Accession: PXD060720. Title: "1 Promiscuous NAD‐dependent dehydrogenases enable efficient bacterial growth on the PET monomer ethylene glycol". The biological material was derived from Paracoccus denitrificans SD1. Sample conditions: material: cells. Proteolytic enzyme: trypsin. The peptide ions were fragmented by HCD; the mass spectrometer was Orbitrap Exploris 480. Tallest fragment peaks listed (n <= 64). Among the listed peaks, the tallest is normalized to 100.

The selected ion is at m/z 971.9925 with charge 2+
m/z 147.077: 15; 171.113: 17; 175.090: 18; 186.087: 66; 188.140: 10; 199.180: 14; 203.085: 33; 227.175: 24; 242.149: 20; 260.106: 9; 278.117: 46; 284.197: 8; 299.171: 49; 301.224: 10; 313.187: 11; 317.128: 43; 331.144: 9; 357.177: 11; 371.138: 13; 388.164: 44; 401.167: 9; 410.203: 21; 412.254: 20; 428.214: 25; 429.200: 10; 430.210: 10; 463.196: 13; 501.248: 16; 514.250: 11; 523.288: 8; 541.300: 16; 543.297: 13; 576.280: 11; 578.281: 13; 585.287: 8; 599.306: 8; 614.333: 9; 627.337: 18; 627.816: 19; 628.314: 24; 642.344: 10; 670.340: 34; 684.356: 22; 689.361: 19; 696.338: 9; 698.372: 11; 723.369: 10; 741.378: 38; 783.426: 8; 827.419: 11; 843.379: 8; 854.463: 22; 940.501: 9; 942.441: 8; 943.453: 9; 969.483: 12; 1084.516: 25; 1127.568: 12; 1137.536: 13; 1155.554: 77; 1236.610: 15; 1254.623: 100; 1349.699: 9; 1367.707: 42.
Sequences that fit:
1. AGLADLEALDDAVLLGQMAG	almost certain
Molecular formula: C83H139N21O30S
Backbone bonds with an ion: 15 of 19
Order not shown by the fragments: A1-L3, G16-Q17, A19-G20
What each peak is: b13 (1254.623) | b12 (1155.554) | int. GQ (186.087) | int. LGQ (299.171) | y3 (278.117) | y4-H2O (388.164) | int. GQM (317.128) | b14 (1367.707) | b8 (741.378) | b7 (670.340) | int. MA (203.085) | b11 (1084.516) | b5 (428.214) | int. LL (227.175) | b9 (854.463) | b5-H2O (410.203) | int. LLGQ (412.254) | b3 (242.149) | y7 (689.361) | int. MA-CO (175.090) | int. GL (171.113) | b6 (541.300) | y2 (147.077) | b13-H2O (1236.610) | int. LL-CO (199.180) | y5 (463.196) | b12-H2O (1137.536) | b10 (969.483) | y6 (576.280) | int. GLAD (357.177) | b4 (313.187) | int. ADLE (429.200) | b8-H2O (723.369) | a7 (642.344) | int. LGQM (430.210) | y3-H2O (260.106) | b14-H2O (1349.699) | int. QMA (331.144) | int. DDAV (401.167) | int. AVL (284.197) | b6-H2O (523.288)